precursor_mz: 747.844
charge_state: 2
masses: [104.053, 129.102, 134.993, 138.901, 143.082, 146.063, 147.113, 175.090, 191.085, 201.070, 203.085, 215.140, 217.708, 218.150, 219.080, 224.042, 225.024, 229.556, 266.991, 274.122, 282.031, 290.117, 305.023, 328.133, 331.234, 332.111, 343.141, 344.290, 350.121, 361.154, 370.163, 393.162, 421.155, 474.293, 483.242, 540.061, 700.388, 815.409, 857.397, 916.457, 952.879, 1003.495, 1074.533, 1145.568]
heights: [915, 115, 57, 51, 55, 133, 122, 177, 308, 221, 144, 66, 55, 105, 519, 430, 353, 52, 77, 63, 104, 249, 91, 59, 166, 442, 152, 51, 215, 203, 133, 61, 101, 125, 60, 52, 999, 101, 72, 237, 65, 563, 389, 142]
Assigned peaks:
147.113 y1 +K
219.080 b2 +M[Oxidation]A
290.117 b3 +A
361.154 b4 +A
129.102 y1-H2O
201.070 b2-H2O
343.141 b4-H2O
191.085 a2
104.053 imm(M)
Assignment: M[Oxidation]AAADPGELESIM[Oxidation]K
P(correct): 0.90
Other possibilities: none found
Monoisotopic mass: 1493.6742 Da
Share of listed intensity explained: 32%
Bonds covered: 4 of 13
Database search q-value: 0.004
From protein: Putative ATP-binding protein YdiF (ydiF, O05519)
Location: 108-121
Organism: Bacillus subtilis
Measured neutral mass: 1493.673 Da
Residues the ladder does not order: M1-A2, D5-M13

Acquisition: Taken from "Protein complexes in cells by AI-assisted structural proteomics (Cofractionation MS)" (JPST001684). The sample was obtained from Bacillus subtilis subsp. subtilis str. 168. The sample: strain: 168. The proteins were cleaved with trypsin. Source instrument: Q Exactive.